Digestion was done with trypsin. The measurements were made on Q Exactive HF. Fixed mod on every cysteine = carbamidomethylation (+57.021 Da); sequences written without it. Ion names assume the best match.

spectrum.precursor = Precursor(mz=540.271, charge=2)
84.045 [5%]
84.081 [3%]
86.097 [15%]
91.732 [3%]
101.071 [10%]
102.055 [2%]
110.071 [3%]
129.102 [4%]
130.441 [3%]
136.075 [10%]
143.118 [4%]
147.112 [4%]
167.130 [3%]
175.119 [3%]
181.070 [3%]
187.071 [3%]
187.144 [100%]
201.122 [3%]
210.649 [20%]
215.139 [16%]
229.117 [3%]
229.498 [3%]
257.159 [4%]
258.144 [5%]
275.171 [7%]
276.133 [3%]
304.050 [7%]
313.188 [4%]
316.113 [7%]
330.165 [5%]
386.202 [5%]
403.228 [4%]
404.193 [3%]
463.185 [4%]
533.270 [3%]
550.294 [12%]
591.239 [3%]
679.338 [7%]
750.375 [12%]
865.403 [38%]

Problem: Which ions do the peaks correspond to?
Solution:
84.045  imm(E-H2O)
84.081  imm(K-NH3)
86.097  imm(L/I)
101.071  imm(Q)
102.055  imm(E)
129.102  y1-H2O
147.112  y1
187.071  int. DA
187.144  a2
201.122  int. LD-CO
215.139  b2
229.117  int. LD
257.159  y2-H2O
258.144  y2-NH3
275.171  y2
276.133  int. FQ
316.113  int. DAE
330.165  b3
386.202  y3-NH3
403.228  y3
404.193  int. FQQ
533.270  y4-NH3
550.294  y4
679.338  y5
750.375  y6
865.403  y7

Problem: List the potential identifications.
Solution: TLDAEFQQK (high)

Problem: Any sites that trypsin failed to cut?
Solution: Count: 0.

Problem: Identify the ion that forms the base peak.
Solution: It is a2 at m/z 187.144: the first 2 residues (TL), charge 1+, minus CO.